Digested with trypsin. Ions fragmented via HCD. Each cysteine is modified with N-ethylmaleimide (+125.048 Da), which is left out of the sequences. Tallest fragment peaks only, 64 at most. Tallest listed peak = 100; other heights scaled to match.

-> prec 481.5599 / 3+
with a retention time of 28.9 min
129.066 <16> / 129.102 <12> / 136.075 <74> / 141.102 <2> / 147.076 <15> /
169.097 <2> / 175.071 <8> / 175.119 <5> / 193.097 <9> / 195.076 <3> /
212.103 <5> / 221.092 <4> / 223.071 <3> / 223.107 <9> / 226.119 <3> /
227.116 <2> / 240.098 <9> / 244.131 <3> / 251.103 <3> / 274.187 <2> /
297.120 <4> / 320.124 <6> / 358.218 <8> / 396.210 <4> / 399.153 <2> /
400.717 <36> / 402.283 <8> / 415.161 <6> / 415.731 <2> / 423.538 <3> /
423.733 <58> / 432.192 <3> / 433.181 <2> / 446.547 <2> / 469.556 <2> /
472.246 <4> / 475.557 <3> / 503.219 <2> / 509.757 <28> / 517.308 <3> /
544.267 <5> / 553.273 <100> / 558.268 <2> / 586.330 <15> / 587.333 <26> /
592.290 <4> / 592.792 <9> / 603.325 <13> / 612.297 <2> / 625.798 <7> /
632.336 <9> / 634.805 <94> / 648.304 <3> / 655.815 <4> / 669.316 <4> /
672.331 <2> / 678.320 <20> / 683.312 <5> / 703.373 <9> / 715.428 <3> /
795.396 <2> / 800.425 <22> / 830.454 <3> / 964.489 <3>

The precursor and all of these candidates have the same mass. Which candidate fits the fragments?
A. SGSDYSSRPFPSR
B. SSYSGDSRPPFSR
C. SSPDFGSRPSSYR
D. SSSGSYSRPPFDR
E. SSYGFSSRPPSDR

B fits best. The b and y ion matches total 4 for A, 8 for B, 4 for C, 4 for D and 5 for E.

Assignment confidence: 99%
Peak labels:
| m/z | ion |
|---|---|
| 136.075 | Y immonium |
| 147.076 | a2 |
| 175.071 | b2 |
| 175.119 | y1 |
| 223.107 | internal-SY-CO |
| 251.103 | internal-SY |
| 320.124 | b3-H2O |
| 423.538 | y11 3+ |
| 423.733 | y7 2+ |
| 475.557 | prec-H2O 3+ |
| 509.757 | y9 2+ |
| 544.267 | y10-H2O 2+ |
| 553.273 | y10 2+ |
| 603.325 | y5 |
| 625.798 | y11-H2O 2+ |
| 634.805 | y11 2+ |
| 669.316 | y12-H2O 2+ |
| 678.320 | y12 2+ |
Likely interfering peptide: EQGYYPADDVRK [z=3] - y3 402.283, y4 517.308, y5 632.336, y6 703.373, y7 800.425